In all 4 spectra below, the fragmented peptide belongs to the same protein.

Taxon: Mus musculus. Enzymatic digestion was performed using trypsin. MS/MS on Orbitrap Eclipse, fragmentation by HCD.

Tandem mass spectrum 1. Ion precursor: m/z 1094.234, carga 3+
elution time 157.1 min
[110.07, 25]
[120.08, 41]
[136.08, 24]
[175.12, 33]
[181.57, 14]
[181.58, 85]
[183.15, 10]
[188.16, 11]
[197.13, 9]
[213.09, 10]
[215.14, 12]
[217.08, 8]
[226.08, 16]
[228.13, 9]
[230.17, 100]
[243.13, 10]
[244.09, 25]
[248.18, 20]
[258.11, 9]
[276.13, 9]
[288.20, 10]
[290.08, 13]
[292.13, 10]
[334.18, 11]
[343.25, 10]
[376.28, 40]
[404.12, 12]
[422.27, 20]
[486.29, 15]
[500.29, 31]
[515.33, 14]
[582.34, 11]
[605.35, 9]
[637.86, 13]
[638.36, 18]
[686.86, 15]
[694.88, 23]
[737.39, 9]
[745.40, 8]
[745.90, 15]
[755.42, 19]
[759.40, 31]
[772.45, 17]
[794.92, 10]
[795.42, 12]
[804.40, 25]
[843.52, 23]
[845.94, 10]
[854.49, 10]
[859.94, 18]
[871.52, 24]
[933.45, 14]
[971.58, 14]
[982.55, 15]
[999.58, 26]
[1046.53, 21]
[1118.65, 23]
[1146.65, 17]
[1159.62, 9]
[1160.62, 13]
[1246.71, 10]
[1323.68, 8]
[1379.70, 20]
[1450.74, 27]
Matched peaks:
  175.12 y(1)
  288.20 y(2)
  515.33 y(4)
  804.40 y(6)
  933.45 y(7)
  1046.53 y(8)
  1159.62 y(9)
  1379.70 y(11)
  1450.74 y(12)
  772.45 b(5)
  871.52 b(6)
  999.58 b(7)
  500.29 b(7) 2+
  1146.65 b(8)
  637.86 b(9) 2+
  694.88 b(10) 2+
  759.40 b(11) 2+
  794.92 b(12) 2+
  755.42 b(5)-NH3
  854.49 b(6)-NH3
  982.55 b(7)-NH3
  843.52 a(6)
  971.58 a(7)
  1118.65 a(8)
  292.13 internal AGY
  334.18 internal GYI
  404.12 internal C(+57.02)EN
  120.08 immonium F
  136.08 immonium Y
  230.17 tag ion
  638.36 b(9) 2+ iso1
  795.42 b(12) 2+ iso1
What it could be:
* (+229.16)-RLESGVQFQNEAEIAGYILEC(+57.02)ENLLR	0.99

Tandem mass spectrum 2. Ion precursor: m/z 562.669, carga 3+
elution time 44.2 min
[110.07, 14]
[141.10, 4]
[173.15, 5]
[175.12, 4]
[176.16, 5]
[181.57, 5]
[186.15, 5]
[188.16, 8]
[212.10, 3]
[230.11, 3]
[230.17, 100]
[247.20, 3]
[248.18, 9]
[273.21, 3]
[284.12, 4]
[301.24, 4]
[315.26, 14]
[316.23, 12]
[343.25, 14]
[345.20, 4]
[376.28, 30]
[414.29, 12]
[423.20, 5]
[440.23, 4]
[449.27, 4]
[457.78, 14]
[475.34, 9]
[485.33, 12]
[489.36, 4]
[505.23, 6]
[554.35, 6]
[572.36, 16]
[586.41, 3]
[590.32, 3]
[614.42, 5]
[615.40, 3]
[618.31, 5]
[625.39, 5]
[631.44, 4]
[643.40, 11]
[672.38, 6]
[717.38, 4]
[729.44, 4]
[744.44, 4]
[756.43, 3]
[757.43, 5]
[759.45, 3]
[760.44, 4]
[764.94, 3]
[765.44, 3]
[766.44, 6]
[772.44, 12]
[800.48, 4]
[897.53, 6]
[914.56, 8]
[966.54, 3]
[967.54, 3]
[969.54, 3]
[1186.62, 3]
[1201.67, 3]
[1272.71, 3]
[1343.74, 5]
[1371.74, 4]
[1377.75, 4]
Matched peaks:
  376.28 y(1)
  475.34 y(2)
  631.44 y(3)
  316.23 y(3) 2+
  914.56 y(6)
  457.78 y(6) 2+
  1201.67 y(9)
  1272.71 y(10)
  1343.74 y(11)
  672.38 y(11) 2+
  343.25 b(1)
  414.29 b(2)
  485.33 b(3)
  572.36 b(4)
  643.40 b(5)
  772.44 b(6)
  614.42 y(3)-NH3
  729.44 y(4)-NH3
  800.48 y(5)-NH3
  897.53 y(6)-NH3
  449.27 y(6)-NH3 2+
  554.35 b(4)-H2O
  625.39 b(5)-H2O
  315.26 a(1)
  615.40 a(5)
  744.44 a(6)
  212.10 internal AAS-H2O
  230.11 internal AAS
  284.12 internal PAD
  440.23 internal PADR
  230.17 tag ion
What it could be:
* (+229.16)-IAASAEPADRVK(+229.16)	0.99

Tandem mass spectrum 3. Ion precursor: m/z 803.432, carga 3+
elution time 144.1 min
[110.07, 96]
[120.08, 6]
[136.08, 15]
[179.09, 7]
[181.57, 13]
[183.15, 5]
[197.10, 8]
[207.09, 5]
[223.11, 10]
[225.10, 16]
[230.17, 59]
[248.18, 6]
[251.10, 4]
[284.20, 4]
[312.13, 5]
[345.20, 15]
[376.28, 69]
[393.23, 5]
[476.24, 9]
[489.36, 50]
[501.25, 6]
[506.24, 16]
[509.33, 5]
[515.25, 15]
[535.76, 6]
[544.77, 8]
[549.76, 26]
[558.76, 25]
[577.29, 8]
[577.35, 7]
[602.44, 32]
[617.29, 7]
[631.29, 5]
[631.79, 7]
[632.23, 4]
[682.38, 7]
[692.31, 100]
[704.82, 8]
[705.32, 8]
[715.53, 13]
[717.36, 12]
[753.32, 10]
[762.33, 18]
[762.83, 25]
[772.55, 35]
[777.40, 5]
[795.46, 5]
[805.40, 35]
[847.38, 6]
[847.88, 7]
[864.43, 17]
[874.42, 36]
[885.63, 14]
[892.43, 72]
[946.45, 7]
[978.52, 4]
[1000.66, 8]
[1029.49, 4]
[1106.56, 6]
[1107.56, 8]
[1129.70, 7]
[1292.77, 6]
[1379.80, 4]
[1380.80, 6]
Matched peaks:
  376.28 y(1)
  489.36 y(2)
  602.44 y(3)
  715.53 y(4)
  772.55 y(5)
  885.63 y(6)
  1000.66 y(7)
  1129.70 y(8)
  1292.77 y(9)
  1379.80 y(10)
  345.20 b(1)
  476.24 b(2)
  577.29 b(3)
  692.31 b(4)
  805.40 b(5)
  892.43 b(6)
  1029.49 b(7)
  515.25 b(7) 2+
  558.76 b(8) 2+
  704.82 b(10) 2+
  762.33 b(11) 2+
  847.38 b(13) 2+
  874.42 b(6)-H2O
  506.24 b(7)-H2O 2+
  549.76 b(8)-H2O 2+
  631.29 b(9)-H2O 2+
  753.32 b(11)-H2O 2+
  777.40 a(5)
  864.43 a(6)
  197.10 internal SH-CO
  207.09 internal SH-H2O
  223.11 internal SY-CO
  225.10 internal SH
  251.10 internal SY
  284.20 internal LGL
  312.13 internal SHS
  110.07 immonium H
  136.08 immonium Y
  230.17 tag ion
  631.79 b(9)-H2O 2+ iso1
  705.32 b(10) 2+ iso1
  762.83 b(11) 2+ iso1
  847.88 b(13) 2+ iso1
  1380.80 y(10) iso1
What it could be:
* (+229.16)-DMTDISHSYEDLGLLLK(+229.16)	0.99

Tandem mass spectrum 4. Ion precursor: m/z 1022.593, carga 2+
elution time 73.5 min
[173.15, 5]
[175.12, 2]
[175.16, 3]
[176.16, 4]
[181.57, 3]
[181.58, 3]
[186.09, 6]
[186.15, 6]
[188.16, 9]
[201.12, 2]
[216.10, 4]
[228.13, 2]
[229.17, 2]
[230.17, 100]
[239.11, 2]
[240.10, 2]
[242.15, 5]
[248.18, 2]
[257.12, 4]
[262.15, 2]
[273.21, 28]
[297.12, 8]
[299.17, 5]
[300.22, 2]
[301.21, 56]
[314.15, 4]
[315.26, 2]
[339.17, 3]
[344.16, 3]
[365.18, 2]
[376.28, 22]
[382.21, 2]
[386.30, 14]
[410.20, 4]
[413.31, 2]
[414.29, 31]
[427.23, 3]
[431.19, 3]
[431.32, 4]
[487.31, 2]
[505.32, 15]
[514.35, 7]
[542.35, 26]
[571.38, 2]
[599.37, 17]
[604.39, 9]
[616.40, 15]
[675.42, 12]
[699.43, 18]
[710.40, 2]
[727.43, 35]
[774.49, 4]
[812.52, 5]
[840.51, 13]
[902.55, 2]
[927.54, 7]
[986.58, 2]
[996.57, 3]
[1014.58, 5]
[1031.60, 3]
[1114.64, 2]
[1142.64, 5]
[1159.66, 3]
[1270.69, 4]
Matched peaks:
  376.28 y(1)
  505.32 y(2)
  604.39 y(3)
  675.42 y(4)
  774.49 y(5)
  902.55 y(6)
  301.21 b(1)
  414.29 b(2)
  542.35 b(3)
  599.37 b(4)
  727.43 b(5)
  840.51 b(6)
  927.54 b(7)
  1014.58 b(8)
  1142.64 b(9)
  1270.69 b(10)
  487.31 y(2)-H2O
  710.40 b(5)-NH3
  996.57 b(8)-H2O
  273.21 a(1)
  386.30 a(2)
  514.35 a(3)
  571.38 a(4)
  699.43 a(5)
  812.52 a(6)
  986.58 a(8)
  1114.64 a(9)
  186.09 internal QG
  201.12 internal IS
  216.10 internal SQ
  228.13 internal QV
  242.15 internal LQ
  257.12 internal QQ
  299.17 internal LQG
  314.15 internal QGQ
  344.16 internal SQQ
  427.23 internal LQGQ
  431.19 internal SSQQ
  230.17 tag ion
What it could be:
* (+229.16)-ALQGQISSQQVAVEK(+229.16)	0.99

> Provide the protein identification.
Dystonin (Dst, Q91ZU6).